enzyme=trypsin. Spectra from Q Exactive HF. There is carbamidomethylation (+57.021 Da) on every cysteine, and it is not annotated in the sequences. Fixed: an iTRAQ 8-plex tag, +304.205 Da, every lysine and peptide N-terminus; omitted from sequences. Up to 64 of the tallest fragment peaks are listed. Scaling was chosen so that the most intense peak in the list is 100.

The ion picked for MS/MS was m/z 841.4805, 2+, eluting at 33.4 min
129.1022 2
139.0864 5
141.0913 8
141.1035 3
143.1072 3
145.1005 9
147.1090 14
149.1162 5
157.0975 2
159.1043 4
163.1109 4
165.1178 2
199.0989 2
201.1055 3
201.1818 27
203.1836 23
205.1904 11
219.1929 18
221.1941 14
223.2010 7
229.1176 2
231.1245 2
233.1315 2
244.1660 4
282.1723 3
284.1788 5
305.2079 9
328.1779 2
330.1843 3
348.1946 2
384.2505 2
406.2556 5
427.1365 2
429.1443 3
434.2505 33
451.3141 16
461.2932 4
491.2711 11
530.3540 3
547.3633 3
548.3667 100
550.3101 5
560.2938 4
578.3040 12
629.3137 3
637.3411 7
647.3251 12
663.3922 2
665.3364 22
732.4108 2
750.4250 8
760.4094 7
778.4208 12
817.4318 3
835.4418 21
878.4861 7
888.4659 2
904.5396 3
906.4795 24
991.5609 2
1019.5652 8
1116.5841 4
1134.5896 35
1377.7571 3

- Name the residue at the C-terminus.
  It is lysine (K).

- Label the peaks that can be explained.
  548.3667 → y2
1134.5896 → b9
434.2505 → b1
906.4795 → b7
665.3364 → b4
835.4418 → b6
451.3141 → y1
647.3251 → b4-H2O
578.3040 → b3
778.4208 → b5
491.2711 → b2
305.2079 → cleaved tag
750.4250 → a5
1019.5652 → b8
878.4861 → a7
760.4094 → b5-H2O
637.3411 → a4
550.3101 → a3
406.2556 → a1
1116.5841 → b9-H2O
560.2938 → b3-H2O
530.3540 → y2-H2O
817.4318 → b6-H2O
904.5396 → y6
663.3922 → y3
888.4659 → b7-H2O
991.5609 → a8
229.1176 → int(ID)

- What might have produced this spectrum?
  EGSSIGAIDPK (0.99)